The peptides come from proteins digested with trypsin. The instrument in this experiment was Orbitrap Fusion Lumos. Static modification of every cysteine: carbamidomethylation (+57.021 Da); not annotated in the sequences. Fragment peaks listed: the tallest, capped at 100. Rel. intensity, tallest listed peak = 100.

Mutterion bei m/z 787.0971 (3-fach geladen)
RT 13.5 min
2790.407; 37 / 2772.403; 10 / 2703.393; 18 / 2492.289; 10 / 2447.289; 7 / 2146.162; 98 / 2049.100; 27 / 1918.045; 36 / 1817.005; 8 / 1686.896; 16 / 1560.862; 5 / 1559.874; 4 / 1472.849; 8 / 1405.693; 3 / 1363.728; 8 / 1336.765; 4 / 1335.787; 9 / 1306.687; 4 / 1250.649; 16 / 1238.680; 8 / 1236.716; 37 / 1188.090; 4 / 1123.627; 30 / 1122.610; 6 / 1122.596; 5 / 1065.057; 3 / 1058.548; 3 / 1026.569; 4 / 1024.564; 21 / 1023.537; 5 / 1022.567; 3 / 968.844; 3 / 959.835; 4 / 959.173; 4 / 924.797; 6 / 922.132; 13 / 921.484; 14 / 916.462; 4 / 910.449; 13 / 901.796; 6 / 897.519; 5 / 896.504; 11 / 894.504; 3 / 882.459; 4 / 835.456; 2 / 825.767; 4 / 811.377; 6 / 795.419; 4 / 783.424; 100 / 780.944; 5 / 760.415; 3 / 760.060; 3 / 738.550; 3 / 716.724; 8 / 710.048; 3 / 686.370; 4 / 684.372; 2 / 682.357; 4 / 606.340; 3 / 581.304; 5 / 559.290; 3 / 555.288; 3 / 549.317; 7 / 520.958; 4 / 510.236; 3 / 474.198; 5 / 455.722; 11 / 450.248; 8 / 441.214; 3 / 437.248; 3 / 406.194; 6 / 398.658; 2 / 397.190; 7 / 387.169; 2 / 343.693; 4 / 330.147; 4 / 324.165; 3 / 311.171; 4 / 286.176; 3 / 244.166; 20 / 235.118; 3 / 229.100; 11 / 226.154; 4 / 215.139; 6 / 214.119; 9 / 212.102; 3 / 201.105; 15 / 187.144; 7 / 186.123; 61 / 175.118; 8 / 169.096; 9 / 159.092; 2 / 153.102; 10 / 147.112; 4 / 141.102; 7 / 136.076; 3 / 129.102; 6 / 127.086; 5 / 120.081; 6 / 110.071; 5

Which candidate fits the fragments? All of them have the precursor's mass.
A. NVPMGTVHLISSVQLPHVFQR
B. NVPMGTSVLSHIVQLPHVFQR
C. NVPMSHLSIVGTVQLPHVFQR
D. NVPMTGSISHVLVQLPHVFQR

Best fit: D

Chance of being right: 99%
Assignments: {"y1": 175.12, "y3": 450.25, "y4": 549.32, "y5": 686.37, "y5++": 343.69, "y6": 783.42, "y7": 896.50, "y8": 1024.56, "y9": 1123.63, "y10": 1236.72, "y11": 1335.79, "y12": 1472.85, "y13": 1559.87, "y16": 1817.01, "y17": 1918.05, "y18": 2049.10, "y19": 2146.16, "b2": 214.12, "b3": 311.17, "y19-NH3++": 1065.06, "a2": 186.12, "int(PM-CO)": 201.11, "int(PM)": 229.10, "int(PH)": 235.12, "int(SHV)": 324.17, "int(PMT)": 330.15, "int(PMTG)": 387.17, "int(ISHV)": 437.25, "int(PMTGS)": 474.20, "Imm-H": 110.07, "Imm-F": 120.08}